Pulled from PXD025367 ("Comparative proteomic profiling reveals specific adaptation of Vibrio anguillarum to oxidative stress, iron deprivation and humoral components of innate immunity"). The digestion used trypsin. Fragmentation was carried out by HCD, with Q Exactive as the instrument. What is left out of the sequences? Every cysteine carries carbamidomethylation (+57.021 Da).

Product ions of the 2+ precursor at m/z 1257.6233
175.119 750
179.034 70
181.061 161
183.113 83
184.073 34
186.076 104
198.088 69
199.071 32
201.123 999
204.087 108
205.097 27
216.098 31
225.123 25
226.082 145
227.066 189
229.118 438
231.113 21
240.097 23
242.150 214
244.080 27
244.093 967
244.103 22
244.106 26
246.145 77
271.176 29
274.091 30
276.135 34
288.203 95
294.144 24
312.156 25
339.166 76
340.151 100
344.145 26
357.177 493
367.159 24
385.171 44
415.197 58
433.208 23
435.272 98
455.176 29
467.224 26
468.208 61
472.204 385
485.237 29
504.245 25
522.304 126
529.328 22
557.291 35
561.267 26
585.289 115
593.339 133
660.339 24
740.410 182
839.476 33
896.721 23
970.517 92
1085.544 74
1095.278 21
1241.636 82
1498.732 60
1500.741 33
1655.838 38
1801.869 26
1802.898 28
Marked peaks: y1 = 175.119; y2 = 288.203; y3 = 435.272; y4 = 522.304; y5 = 593.339; y6 = 740.410; y7 = 839.476; y8 = 970.517; y9 = 1085.544; y11 = 1241.636; y13 = 1498.732; b2 = 229.118; b3 = 357.177; b4 = 472.204; b5 = 585.289; y2-NH3 = 271.176; b3-H2O = 339.166; b3-NH3 = 340.151; b4-NH3 = 455.176; a2 = 201.123; a5 = 557.291; internal-FG = 205.097; internal-QD-CO = 216.098; internal-IQ = 242.150; internal-QD = 244.093; internal-QF = 276.135; internal-FGVE = 433.208; internal-QDLQ = 485.237; internal-DLQF = 504.245
Match: DIQDLQFGVEQGVDMVFASFIR
Estimated probability: 99%
Runners-up: nothing close
Formula: C113H172N28O35S | Mass error: +2.4 ppm | Explained intensity: 76% | Backbone bonds with an ion: 15 of 21 | Precursor neutral mass: 2513.232 Da | Residues whose order the peaks leave open: D1-I2, Q6-V9, E10-Q11, G12-V13